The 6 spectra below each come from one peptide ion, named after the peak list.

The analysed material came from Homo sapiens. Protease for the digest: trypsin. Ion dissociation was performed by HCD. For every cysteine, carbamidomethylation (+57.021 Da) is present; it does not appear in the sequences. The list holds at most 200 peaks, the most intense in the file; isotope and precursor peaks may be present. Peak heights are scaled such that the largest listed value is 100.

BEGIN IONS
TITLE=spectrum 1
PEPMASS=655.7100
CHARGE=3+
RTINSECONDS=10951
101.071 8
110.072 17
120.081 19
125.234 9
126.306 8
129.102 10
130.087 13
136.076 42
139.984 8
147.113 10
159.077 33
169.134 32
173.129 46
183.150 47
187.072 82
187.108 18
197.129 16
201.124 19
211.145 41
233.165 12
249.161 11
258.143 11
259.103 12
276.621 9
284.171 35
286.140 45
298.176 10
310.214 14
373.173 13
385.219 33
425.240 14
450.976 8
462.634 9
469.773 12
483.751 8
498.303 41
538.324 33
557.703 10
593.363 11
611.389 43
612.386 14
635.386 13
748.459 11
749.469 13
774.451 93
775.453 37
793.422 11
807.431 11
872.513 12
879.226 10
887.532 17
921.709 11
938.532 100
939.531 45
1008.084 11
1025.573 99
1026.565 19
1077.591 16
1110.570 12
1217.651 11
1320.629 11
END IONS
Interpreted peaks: immonium H = 110.072 | y(1)-H2O = 129.102 | y(1)-NH3 = 130.087 | immonium Y = 136.076 | y(1) = 147.113 | a(2) = 183.150 | b(2) = 211.145 | int ISG = 258.143 | y(2) = 284.171 | int PIS = 298.176 | b(3) = 310.214 | int ISGN[+0.9840] = 373.173 | y(3) = 385.219 | int PVID = 425.240 | y(4) = 498.303 | b(5) = 538.324 | y(5) = 611.389 | b(7) = 748.459 | y(6) = 774.451 | y(6) M+1 = 775.453 | y(7) = 887.532 | y(11) = 1217.651
Top candidate: LPVIDPISGN[+0.9840]ALYILTHK
Probability correct: 95%
Could also be: none
Mods: deamidation on N10; Organism: Homo sapiens

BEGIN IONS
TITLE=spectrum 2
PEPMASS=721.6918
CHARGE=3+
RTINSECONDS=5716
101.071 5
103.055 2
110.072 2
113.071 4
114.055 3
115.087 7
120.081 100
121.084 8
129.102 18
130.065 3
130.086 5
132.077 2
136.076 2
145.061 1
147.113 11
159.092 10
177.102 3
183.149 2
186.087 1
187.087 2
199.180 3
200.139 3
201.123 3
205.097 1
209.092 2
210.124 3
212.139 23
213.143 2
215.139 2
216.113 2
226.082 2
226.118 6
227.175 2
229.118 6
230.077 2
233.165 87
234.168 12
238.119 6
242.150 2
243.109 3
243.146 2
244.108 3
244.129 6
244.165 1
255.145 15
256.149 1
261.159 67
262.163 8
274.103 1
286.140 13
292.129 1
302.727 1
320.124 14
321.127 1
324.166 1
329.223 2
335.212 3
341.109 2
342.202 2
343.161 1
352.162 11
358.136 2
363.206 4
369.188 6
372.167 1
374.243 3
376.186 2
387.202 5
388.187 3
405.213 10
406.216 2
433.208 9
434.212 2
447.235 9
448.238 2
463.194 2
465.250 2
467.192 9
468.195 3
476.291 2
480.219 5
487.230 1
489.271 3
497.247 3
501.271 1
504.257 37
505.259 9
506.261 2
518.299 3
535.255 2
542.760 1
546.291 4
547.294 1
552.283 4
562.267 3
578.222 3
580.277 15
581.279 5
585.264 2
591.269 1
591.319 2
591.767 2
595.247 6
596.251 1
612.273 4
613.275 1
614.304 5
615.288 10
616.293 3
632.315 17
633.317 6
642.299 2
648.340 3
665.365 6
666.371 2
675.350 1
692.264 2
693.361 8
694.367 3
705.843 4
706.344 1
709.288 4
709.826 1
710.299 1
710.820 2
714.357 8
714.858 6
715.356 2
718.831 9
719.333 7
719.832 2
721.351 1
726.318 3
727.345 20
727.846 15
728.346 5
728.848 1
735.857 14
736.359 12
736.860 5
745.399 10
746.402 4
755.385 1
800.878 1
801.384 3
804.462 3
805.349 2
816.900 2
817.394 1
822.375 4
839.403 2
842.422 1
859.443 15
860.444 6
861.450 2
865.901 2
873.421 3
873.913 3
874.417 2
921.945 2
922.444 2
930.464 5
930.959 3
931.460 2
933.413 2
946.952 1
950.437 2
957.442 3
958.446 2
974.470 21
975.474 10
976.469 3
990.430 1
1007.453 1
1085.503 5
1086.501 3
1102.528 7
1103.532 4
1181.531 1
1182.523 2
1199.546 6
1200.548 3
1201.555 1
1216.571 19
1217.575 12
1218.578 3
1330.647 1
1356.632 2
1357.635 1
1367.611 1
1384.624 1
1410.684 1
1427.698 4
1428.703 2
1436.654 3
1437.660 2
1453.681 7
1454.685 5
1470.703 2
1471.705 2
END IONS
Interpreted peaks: immonium Q = 101.071 | immonium F = 120.081 | immonium F M+1 = 121.084 | y(1)-H2O = 129.102 | y(1)-NH3 = 130.086 | y(1) = 147.113 | immonium W = 159.092 | int GF-CO = 177.102 | int QG = 186.087 | int LI-CO = 199.180 | int ID-CO = 201.123 | int GF = 205.097 | int GW-CO = 216.113 | int LI = 227.175 | int ID = 229.118 | int DN = 230.077 | a(2) = 233.165 | a(2) M+1 = 234.168 | int LQ = 242.150 | int NQ = 243.109 | y(2)-H2O = 243.146 | int GW = 244.108 | y(2)-NH3 = 244.129 | int PR[+0.9840] = 255.145 | int PR[+0.9840] M+1 = 256.149 | b(2) = 261.159 | b(2) M+1 = 262.163 | int IDG = 286.140 | int DGF = 320.124 | int DGF M+1 = 321.127 | int LID = 342.202 | int DNL = 343.161 | int NQD = 358.136 | int PR[+0.9840]N = 369.188 | int QGW = 372.167 | b(3) = 374.243 | int IDGF = 433.208 | int IDGF M+1 = 434.212 | y(3) = 447.235 | y(3) M+1 = 448.238 | b(8)-H2O^2 = 465.250 | y(4)-NH3 = 487.230 | b(4) = 489.271 | int PR[+0.9840]NQ = 497.247 | y(4) = 504.257 | y(4) M+1 = 505.259 | y(4) M+2 = 506.261 | a(5) = 518.299 | y(9)-H2O^2 = 542.760 | b(5) = 546.291 | b(5) M+1 = 547.294 | int PR[+0.9840]NQD = 612.273 | int PR[+0.9840]NQD M+1 = 613.275 | y(5)-NH3 = 615.288 | y(5)-NH3 M+1 = 616.293 | y(5) = 632.315 | y(5) M+1 = 633.317 | a(6) = 665.365 | a(6) M+1 = 666.371 | b(6)-H2O = 675.350 | b(6) = 693.361 | b(6) M+1 = 694.367 | int PR[+0.9840]NQDN = 726.318 | y(12)-NH3^2 = 727.345 | y(12)-NH3^2 M+1 = 727.846 | y(12)-NH3^2 M+2 = 728.346 | y(12)-NH3^2 M+3 = 728.848 | y(12)^2 = 735.857 | y(12)^2 M+1 = 736.359 | y(12)^2 M+2 = 736.860 | y(6) = 745.399 | y(6) M+1 = 746.402 | y(13)-NH3^2 = 800.878 | y(7)-NH3 = 842.422 | y(7) = 859.443 | y(7) M+1 = 860.444 | y(7) M+2 = 861.450 | b(8)-NH3 = 930.464 | b(8)-NH3 M+1 = 931.460 | y(8)-NH3 = 957.442 | y(8)-NH3 M+1 = 958.446 | y(8) = 974.470 | y(8) M+1 = 975.474 | y(8) M+2 = 976.469 | y(9)-NH3 = 1085.503 | y(9)-NH3 M+1 = 1086.501 | y(9) = 1102.528 | y(9) M+1 = 1103.532 | y(10)-NH3 = 1199.546 | y(10)-NH3 M+1 = 1200.548 | y(10)-NH3 M+2 = 1201.555 | y(10) = 1216.571 | y(10) M+1 = 1217.575 | y(10) M+2 = 1218.578 | y(11)-NH3 = 1356.632 | y(11)-NH3 M+1 = 1357.635 | y(12)-NH3 = 1453.681 | y(12)-NH3 M+1 = 1454.685 | y(12) = 1470.703 | y(12) M+1 = 1471.705
Top candidate: FLIDGFPR[+0.9840]NQDNLQGWNK
Probability correct: 98%
Could also be: none
Mods: citrullination on R8; Organism: Homo sapiens

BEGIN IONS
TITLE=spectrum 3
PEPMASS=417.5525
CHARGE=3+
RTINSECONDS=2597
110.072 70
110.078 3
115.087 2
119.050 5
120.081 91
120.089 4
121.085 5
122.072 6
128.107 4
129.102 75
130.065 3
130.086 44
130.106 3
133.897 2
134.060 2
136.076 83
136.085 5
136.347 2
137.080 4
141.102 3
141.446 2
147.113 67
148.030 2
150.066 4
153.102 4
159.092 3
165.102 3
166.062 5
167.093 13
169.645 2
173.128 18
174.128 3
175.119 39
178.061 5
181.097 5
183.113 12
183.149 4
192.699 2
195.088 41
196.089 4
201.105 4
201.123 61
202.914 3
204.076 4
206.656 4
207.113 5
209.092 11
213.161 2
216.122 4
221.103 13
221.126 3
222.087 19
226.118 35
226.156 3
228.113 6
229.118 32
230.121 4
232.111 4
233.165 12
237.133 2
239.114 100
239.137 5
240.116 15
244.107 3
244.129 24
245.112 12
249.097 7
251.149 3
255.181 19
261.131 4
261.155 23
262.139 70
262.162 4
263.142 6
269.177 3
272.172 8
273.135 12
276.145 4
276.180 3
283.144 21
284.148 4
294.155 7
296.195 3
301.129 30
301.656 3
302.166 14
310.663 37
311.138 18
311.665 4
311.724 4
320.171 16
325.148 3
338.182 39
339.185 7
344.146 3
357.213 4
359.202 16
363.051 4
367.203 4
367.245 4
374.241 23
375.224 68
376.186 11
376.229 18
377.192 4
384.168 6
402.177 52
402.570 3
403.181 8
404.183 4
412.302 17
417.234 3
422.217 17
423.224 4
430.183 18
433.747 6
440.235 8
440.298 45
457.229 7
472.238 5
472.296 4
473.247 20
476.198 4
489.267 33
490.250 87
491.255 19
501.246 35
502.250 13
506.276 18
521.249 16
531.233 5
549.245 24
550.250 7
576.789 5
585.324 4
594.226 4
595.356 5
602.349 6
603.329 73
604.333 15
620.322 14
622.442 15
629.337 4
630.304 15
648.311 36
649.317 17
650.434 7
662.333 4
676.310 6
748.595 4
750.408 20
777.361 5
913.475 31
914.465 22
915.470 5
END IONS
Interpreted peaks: immonium H = 110.072 | immonium F = 120.081 | immonium F M+1 = 121.085 | y(1)-H2O = 129.102 | y(1)-NH3 = 130.086 | y(1)-H2O M+1 = 130.106 | immonium Y = 136.076 | immonium Y M+1 = 137.080 | y(1) = 147.113 | a(2) = 173.128 | b(2)-H2O = 183.113 | b(2) = 201.123 | int TH-H2O = 221.103 | int ID = 229.118 | int ID M+1 = 230.121 | int TH = 239.114 | int TH M+1 = 240.116 | y(2)-H2O = 244.129 | y(2)-NH3 = 245.112 | y(2) = 262.139 | y(2) M+1 = 263.142 | int HY-CO = 273.135 | int YF-CO = 283.144 | int YF-CO M+1 = 284.148 | int HY = 301.129 | y(5)^2 = 302.166 | int YF = 311.138 | b(3)-H2O = 320.171 | b(3) = 338.182 | b(3) M+1 = 339.185 | int DLN[+0.9840] = 344.146 | y(3)-H2O = 357.213 | y(3) = 375.224 | int FID = 376.186 | y(3) M+1 = 376.229 | int FID M+1 = 377.192 | int THY-H2O = 384.168 | int THY = 402.177 | int THY M+1 = 403.181 | int THY M+2 = 404.183 | y(7)^2 = 457.229 | y(4)-H2O = 472.238 | a(4) = 473.247 | int FIDL = 489.267 | y(4) = 490.250 | y(4) M+1 = 491.255 | b(4) = 501.246 | b(4) M+1 = 502.250 | int THYF = 549.245 | int THYF M+1 = 550.250 | y(5)-H2O = 585.324 | y(5) = 603.329 | y(5) M+1 = 604.333 | a(5) = 620.322 | b(5)-H2O = 630.304 | b(5) = 648.311 | b(5) M+1 = 649.317 | y(6) = 750.408 | y(7) = 913.475
Top candidate: VTHYFIDLN[+0.9840]K
Probability correct: 99%
Could also be: none
Mods: deamidation on N9; Organism: Homo sapiens

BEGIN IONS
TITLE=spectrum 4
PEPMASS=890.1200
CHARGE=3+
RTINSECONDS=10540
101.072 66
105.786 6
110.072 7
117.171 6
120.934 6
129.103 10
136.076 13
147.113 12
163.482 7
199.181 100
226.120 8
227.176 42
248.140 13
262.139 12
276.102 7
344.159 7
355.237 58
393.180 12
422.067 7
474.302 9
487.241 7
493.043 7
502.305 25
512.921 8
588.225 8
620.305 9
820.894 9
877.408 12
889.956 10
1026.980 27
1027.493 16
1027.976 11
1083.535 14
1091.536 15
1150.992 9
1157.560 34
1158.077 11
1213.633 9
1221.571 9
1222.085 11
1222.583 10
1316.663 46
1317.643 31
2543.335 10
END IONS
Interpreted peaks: immonium Q = 101.072 | immonium H = 110.072 | y(1)-H2O = 129.103 | y(1) = 147.113 | a(2) = 199.181 | int PQ = 226.120 | b(2) = 227.176 | y(2) = 262.139 | b(3) = 355.237 | y(3) = 393.180 | y(8)-NH3^2 = 487.241 | b(4) = 502.305 | y(5) = 620.305 | y(7) = 877.408 | y(18)^2 = 1026.980 | y(19)^2 = 1083.535 | y(9) = 1091.536 | y(11) = 1316.663
Top candidate: LLQFLDQAVAHDPQTLEQNIMDK via the M+1 peak
Probability correct: 90%
Could also be: none
Mods: none; Organism: Homo sapiens

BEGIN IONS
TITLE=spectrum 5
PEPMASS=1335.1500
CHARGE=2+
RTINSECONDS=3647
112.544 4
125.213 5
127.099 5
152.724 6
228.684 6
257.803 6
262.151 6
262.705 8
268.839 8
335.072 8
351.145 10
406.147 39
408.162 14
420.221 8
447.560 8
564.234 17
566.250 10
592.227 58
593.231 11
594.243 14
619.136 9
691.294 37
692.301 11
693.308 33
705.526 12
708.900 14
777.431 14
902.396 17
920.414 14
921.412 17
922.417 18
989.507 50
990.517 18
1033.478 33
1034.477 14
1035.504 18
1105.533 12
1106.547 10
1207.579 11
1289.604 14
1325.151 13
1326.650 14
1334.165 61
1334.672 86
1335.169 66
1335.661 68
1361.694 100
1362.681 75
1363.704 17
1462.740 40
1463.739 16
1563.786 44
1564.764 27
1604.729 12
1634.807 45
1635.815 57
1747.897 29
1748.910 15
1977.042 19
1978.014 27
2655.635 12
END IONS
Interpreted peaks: y(2) = 262.151 | b(3) = 351.145 | b(4) = 408.162 | y(4) = 420.221 | a(5) = 566.250 | b(5) = 594.243 | b(6) = 693.308 | y(7) = 777.431 | b(8) = 922.417 | y(9) = 989.507 | y(9) M+1 = 990.517 | b(9) = 1035.504 | b(11) = 1207.579 | p-NH3^2 = 1326.650 | p^2 = 1335.169 | p^2 M+1 = 1335.661 | y(12) = 1361.694 | y(13) = 1462.740 | y(13) M+1 = 1463.739 | y(14) = 1563.786 | y(15) = 1634.807 | y(15) M+1 = 1635.815 | y(16) = 1747.897 | y(16) M+1 = 1748.910 | y(18) = 1977.042
Top candidate: [+42.0106]-GHNGWVTQIATTPQFPDMILSASR
Probability correct: 90%
Could also be: none
Mods: acetylation on the N-terminus; Organism: Homo sapiens

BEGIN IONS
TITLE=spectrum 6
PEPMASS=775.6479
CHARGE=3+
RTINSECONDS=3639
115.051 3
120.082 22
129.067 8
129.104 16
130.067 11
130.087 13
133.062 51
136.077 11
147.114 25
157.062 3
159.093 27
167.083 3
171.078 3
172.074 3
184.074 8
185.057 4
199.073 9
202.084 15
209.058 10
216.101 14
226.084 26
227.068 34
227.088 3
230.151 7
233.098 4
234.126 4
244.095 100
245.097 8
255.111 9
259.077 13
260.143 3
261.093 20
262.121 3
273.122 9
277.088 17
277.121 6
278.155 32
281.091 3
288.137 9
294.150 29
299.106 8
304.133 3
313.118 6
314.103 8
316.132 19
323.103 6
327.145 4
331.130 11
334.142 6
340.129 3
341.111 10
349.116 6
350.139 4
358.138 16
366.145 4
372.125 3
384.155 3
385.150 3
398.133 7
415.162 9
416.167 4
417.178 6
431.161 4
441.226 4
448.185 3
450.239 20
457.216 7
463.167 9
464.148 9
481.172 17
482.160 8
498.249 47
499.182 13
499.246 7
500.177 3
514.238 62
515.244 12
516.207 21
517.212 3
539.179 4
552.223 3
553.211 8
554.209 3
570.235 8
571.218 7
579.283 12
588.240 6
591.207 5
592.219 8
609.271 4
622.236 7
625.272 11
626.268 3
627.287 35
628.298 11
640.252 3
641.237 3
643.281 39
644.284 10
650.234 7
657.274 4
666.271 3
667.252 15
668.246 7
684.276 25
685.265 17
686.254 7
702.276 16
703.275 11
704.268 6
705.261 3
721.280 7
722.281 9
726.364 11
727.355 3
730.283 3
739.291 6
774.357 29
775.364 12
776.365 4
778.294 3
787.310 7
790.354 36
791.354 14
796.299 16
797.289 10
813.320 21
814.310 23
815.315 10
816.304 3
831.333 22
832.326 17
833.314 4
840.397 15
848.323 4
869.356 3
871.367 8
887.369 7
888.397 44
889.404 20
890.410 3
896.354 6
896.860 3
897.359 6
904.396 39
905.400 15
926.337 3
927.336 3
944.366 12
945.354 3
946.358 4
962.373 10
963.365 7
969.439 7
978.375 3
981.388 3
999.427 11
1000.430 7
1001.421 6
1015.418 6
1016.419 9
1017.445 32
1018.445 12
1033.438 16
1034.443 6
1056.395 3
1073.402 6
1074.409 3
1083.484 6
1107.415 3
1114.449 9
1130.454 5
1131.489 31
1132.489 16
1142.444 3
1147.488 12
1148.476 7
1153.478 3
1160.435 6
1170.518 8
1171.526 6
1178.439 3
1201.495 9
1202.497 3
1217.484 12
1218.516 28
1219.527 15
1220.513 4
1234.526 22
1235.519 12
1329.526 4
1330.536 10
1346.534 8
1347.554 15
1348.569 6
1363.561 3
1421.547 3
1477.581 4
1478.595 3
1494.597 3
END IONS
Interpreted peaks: immonium F = 120.082 | y(1)-H2O = 129.104 | y(1)-NH3 = 130.087 | immonium Y = 136.077 | y(1) = 147.114 | immonium W = 159.093 | int NG = 172.074 | int SN-H2O = 184.074 | int SN = 202.084 | a(2) = 216.101 | b(2)-H2O = 226.084 | b(2)-NH3 = 227.068 | b(2)-H2O M+1 = 227.088 | y(2)-CH4SO = 230.151 | int EM-CO = 233.098 | int NF-CO = 234.126 | b(2) = 244.095 | b(2) M+1 = 245.097 | int NGT-H2O = 255.111 | int TW-CO = 260.143 | int EM = 261.093 | int NF = 262.121 | int NGT = 273.122 | y(2)-NH3 = 277.121 | int TW = 288.137 | y(2) = 294.150 | int ESN-H2O = 313.118 | int WE = 316.132 | int ESN = 331.130 | int FEG = 334.142 | b(3)-H2O = 340.129 | b(3)-NH3 = 341.111 | int EGY = 350.139 | b(3) = 358.138 | b(4)-NH3 = 398.133 | b(4) = 415.162 | b(4) M+1 = 416.167 | int TWE = 417.178 | int NFEG = 448.185 | y(4)-CH4SO = 450.239 | y(3) = 457.216 | b(5)-NH3 = 499.182 | y(4) = 514.238 | y(4) M+1 = 515.244 | b(5) = 516.207 | b(5) M+1 = 517.212 | y(5)-CH4SO = 579.283 | y(5)-H2O = 625.272 | y(5) = 643.281 | y(5) M+1 = 644.284 | b(6)-H2O = 684.276 | b(6)-NH3 = 685.265 | y(12)-NH3^2 = 739.291 | y(6) = 790.354 | y(6) M+1 = 791.354 | b(7)-H2O = 813.320 | b(7)-NH3 = 814.310 | b(7)-NH3 M+1 = 815.315 | b(7) = 831.333 | y(7)-CH4SO = 840.397 | y(7)-NH3 = 887.369 | y(14)-H2O^2 = 896.354 | y(14)-H2O^2 M+1 = 896.860 | y(14)-H2O^2 M+2 = 897.359 | y(7) = 904.396 | y(7) M+1 = 905.400 | b(8)-H2O = 944.366 | b(8)-NH3 = 945.354 | b(8)-NH3 M+1 = 946.358 | b(8) = 962.373 | y(8)-CH4SO = 969.439 | y(8)-H2O = 1015.418 | y(8)-NH3 = 1016.419 | y(8) = 1033.438 | y(8) M+1 = 1034.443 | b(9)-H2O = 1073.402 | b(9)-H2O M+1 = 1074.409 | y(9)-CH4SO = 1083.484 | y(9)-NH3 = 1130.454 | y(9) = 1147.488 | b(10)-H2O = 1160.435 | y(10)-CH4SO = 1170.518 | y(10)-CH4SO M+1 = 1171.526 | b(10) = 1178.439 | y(10)-NH3 = 1217.484 | y(10) = 1234.526 | y(10) M+1 = 1235.519 | y(11)-NH3 = 1346.534 | y(11) = 1363.561 | b(12) = 1421.547 | y(12)-NH3 = 1477.581 | y(12)-NH3 M+1 = 1478.595 | y(12) = 1494.597
Top candidate: DQNGTWEMESNENFEGYM[+15.9949]K
Probability correct: 95%
Could also be: none
Mods: oxidation on M18; Organism: Homo sapiens